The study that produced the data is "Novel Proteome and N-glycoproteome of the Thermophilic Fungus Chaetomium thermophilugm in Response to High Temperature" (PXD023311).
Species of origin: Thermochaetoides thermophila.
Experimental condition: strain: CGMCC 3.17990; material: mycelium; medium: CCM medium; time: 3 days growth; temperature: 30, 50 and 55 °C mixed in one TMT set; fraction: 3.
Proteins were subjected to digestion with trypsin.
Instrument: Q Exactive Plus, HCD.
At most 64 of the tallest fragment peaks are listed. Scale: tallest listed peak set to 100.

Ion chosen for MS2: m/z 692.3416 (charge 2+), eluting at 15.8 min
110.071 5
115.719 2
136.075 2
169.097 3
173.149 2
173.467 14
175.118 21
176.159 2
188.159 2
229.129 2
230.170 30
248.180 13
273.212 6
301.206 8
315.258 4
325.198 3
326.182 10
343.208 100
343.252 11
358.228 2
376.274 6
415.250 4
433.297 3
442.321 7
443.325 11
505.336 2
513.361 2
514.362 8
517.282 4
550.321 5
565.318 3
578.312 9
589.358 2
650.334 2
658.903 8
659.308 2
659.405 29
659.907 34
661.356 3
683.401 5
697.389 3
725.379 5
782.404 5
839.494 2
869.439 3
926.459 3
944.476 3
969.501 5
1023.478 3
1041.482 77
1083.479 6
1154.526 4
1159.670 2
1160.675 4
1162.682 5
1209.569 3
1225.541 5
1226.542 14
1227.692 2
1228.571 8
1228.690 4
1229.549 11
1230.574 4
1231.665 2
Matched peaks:
* 175.118 = y1+ +R
* 343.208 = y3+ +PA
* 659.308 = y7+
* 1083.479 = y11+
* 301.206 = b1+ +[TMT6plex]-A
* 358.228 = b2+ +G
* 415.250 = b3+ +G
* 578.312 = b4+ +Y
* 725.379 = b5+ +F
* 782.404 = b6+ +G
* 869.439 = b7+ +S
* 926.459 = b8+ +G
* 1041.482 = b9+ +D
* 1209.569 = b11+ +PA
* 229.129 = y2-NH3+
* 325.198 = y3-H2O+
* 326.182 = y3-NH3+
* 1023.478 = b9-H2O+
* 273.212 = a1+
* 550.321 = a4+
* 697.389 = a5+
* 169.097 = internal PA
* 136.075 = imm. Y
* 230.170 = whole tag
Best candidate: [TMT6plex]-AGGYFGSGDPAR
P(correct): 90%
Competing matches: n/a
Modifications: a TMT 6/10/11-plex tag on the N-terminus
Molecular formula: C58[13C]4H91N16[15N]O19
Calculated monoisotopic mass: 1382.6782 Da
Error: -6.9 ppm
Explained intensity: 55%
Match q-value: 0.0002
Protein match: Copper homeostasis protein cutC homolog (CTHT_0064910, G0SG37)
Order not shown by the fragments: P10-A11